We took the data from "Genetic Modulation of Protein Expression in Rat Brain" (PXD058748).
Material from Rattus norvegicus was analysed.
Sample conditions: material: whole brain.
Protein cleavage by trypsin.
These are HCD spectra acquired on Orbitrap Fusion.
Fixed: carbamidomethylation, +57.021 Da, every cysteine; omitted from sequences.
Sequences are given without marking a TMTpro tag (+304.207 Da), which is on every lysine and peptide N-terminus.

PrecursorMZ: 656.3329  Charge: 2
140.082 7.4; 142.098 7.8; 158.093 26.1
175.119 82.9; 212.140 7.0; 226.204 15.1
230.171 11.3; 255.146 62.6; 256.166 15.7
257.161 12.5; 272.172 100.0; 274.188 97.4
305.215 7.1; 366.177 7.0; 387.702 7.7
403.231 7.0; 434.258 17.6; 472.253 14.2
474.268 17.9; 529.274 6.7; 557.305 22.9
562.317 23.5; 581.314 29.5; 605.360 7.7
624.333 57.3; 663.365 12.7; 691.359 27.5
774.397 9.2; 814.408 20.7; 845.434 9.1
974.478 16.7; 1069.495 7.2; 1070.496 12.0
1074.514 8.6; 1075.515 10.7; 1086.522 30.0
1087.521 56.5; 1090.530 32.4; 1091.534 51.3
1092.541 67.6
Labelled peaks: y1 = 175.119; y2 = 274.188; y3 = 403.231; y4 = 474.268; b1 = 434.258; b2 = 562.317; b3 = 691.359; y1-NH3 = 158.093; y2-NH3 = 257.161; y5-CH4SO = 557.305; y7-CH4SO = 814.408; b4-CH4SO = 774.397; b5-CH4SO = 845.434; b6-CH4SO = 974.478; a3 = 663.365; precursor-CH4SO++ = 624.333; whole tag = 305.215
Best candidate: EQEM[Oxidation]AEVR (prob. 99%)
Formula: C47[13C]7H91N13[15N]2O20S | Mass error: +3.9 ppm | Share of listed intensity explained: 45% | Bond coverage: 7 of 7 | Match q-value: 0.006 | Protein match: Lamin B2 (Lmnb2, D3ZLC1) | Location: 353-360 | Taxon: Rattus norvegicus | Observed mass: 1310.651 Da | Order not fixed by the main ion series: none